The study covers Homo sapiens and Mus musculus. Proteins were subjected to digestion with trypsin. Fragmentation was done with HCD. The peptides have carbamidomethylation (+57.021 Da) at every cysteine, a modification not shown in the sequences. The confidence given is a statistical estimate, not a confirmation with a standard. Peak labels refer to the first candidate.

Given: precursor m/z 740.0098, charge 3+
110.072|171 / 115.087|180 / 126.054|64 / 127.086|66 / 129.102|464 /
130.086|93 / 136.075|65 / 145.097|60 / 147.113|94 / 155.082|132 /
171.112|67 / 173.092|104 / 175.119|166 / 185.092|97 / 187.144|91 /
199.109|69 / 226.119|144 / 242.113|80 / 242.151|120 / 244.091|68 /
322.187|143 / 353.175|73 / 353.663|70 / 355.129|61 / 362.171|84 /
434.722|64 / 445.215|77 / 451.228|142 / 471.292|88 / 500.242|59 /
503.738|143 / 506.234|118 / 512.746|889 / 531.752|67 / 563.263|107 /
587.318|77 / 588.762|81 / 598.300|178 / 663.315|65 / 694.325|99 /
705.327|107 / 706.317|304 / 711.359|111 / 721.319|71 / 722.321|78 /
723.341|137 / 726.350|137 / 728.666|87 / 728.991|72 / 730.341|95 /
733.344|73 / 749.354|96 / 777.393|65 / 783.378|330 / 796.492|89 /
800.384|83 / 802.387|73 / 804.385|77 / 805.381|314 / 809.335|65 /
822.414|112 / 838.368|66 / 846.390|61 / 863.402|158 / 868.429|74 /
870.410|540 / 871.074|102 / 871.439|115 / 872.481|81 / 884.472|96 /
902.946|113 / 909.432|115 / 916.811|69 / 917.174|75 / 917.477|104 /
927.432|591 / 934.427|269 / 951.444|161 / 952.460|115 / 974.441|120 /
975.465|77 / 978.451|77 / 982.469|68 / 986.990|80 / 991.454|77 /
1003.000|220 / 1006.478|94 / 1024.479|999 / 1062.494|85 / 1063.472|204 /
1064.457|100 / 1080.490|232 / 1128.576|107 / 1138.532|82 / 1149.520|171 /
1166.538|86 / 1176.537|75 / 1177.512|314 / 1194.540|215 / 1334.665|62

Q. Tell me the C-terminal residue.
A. That is arginine (R).

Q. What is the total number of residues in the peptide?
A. The peptide is 20 residues long.

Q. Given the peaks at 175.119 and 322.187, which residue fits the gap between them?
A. Here the gap is 147.068, a match for phenylalanine (F) with its residue mass of 147.068.

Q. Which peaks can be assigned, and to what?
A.
175.119	y1 +R
322.187	y2 +F
451.228	y3 +E
226.119	y3 2+
598.300	y4 +F
726.350	y5 +Q
783.378	y6 +G
870.410	y7 +S
927.432	y8 +G
1024.479	y9 +P
512.746	y9 2+
1138.532	y10 +N
723.341	b7
362.171	b7 2+
822.414	b8 +V
951.444	b9 +E
1080.490	b10 +E
1194.540	b11 +N
909.432	y8-H2O
1006.478	y9-H2O
503.738	y9-H2O 2+
506.234	b5-NH3
705.327	b7-H2O
706.317	b7-NH3
353.175	b7-H2O 2+
353.663	b7-NH3 2+
804.385	b8-H2O
805.381	b8-NH3
934.427	b9-NH3
1062.494	b10-H2O
1063.472	b10-NH3
531.752	b10-H2O 2+
1176.537	b11-H2O
1177.512	b11-NH3
588.762	b11-H2O 2+
1166.538	a11
127.086	int PG-CO
155.082	int PG
242.113	int PGS
244.091	int EN
110.072	Imm-H

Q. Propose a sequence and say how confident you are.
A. QGTVHAEVEENPGSGQFEFR, very high

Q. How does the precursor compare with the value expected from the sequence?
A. We calculate m/z 740.0102, so the error is -0.5 ppm.

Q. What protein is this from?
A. Mitochondrial import inner membrane translocase subunit Tim21 (Timm21, Q8CCM6, Mus musculus), residues 203 to 222.